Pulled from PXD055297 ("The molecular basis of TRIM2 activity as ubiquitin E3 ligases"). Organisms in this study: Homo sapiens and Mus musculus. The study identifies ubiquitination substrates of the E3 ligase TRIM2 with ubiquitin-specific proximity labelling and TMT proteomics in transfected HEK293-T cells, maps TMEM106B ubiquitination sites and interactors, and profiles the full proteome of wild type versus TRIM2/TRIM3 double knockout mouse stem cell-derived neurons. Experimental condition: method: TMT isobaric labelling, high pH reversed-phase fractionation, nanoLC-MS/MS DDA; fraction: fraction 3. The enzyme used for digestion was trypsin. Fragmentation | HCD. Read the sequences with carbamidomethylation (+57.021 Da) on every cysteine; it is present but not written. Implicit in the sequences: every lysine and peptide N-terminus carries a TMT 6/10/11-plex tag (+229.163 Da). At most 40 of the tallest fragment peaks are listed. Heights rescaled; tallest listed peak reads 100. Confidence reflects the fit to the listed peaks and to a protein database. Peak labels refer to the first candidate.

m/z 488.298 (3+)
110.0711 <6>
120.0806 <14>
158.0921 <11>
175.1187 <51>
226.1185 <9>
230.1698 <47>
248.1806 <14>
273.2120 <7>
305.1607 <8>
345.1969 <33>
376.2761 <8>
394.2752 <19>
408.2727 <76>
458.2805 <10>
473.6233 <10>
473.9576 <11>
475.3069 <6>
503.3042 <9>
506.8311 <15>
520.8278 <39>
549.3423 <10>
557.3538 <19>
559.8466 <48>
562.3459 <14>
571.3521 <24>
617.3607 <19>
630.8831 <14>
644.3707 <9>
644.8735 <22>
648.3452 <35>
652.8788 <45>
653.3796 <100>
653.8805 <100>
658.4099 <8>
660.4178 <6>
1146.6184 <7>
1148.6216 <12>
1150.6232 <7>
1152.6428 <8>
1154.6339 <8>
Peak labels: 175.1187 [y1 +R] | 648.3452 [y5] | 503.3042 [y6(2+) +K] | 559.8466 [y7(2+) +L] | 345.1969 [b1 +D] | 458.2805 [b2 +L] | 408.2727 [b3(2+) +K] | 520.8278 [b5(2+) +PQ] | 571.3521 [b6(2+) +T] | 158.0921 [y1-17] | 305.1607 [y2-17] | 562.3459 [b6-18(2+)] | 226.1185 [int PQ] | 120.0806 [immonium F] | 230.1698 [cleaved tag]
Shortlist:
#1 DLKPQTFR: 99%
Modifications: only the fixed ones; Chemical formula: C61[13C]8H113N15[15N]2O17; Calculated mass: 1461.8709 Da; Intensity explained: 46%; Bond coverage: 6 of 7; Observed mass: 1461.872 Da